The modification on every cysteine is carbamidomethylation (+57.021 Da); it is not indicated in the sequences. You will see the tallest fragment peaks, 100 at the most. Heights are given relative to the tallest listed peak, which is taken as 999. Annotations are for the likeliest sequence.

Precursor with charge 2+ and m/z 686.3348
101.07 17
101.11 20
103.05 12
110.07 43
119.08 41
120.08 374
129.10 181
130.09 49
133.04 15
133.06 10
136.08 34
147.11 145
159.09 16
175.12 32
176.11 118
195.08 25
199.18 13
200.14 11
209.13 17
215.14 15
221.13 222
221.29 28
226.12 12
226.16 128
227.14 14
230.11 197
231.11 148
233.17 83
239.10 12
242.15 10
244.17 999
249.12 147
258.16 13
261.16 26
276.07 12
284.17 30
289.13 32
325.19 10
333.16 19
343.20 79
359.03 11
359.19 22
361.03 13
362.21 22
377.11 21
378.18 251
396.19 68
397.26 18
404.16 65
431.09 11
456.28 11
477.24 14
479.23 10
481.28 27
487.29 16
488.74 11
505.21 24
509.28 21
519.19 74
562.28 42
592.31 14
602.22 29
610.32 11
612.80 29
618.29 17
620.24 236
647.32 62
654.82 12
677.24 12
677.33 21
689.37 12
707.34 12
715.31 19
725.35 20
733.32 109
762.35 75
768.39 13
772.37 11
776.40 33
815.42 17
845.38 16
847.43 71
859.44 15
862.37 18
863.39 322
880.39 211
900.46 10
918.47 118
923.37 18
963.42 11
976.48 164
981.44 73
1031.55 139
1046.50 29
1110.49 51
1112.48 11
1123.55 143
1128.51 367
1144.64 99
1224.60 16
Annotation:
101.11,Imm-K
120.08,Imm-F
129.10,y1-H2O
130.09,y1-NH3
133.04,Imm-C(cam)
147.11,y1
215.14,int(IT)
221.13,a2
226.16,y2-H2O
227.14,y2-NH3
231.11,b2-H2O
233.17,int(FI-CO)
244.17,y2
249.12,b2
261.16,int(FI)
276.07,int(DC)
289.13,int(CK)
359.19,y3
362.21,int(TFI)
377.11,int(TDC)
378.18,b3-H2O
396.19,b3
404.16,int(DCK)
477.24,int(FITD)
481.28,a4
487.29,y4
488.74,y8++
505.21,int(TDCK)
509.28,b4
519.19,int(DCKD)
562.28,y9++
592.31,b5-H2O
610.32,b5
612.80,y10++
647.32,y5
677.33,p-H2O++
707.34,b6-H2O
725.35,b6
762.35,y6
845.38,y7-H2O
863.39,y7
976.48,y8
1110.49,b9-H2O
1123.55,y9
1128.51,b9
1224.60,y10
Peptide call: FTFITDCKDPK
Certainty: 0.99
Calculated monoisotopic mass: 1370.6540 Da; Precursor mass error: +0.7 ppm; Matched intensity: 68%; Taxon: Homo sapiens; Neutral mass: 1370.655 Da; Order not fixed by the main ion series: none

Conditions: Sampled organism(s): Homo sapiens. The sample: material: bladder tissue; method: LC-MS/MS, Q Exactive HF. Peptide fragmentation: HCD.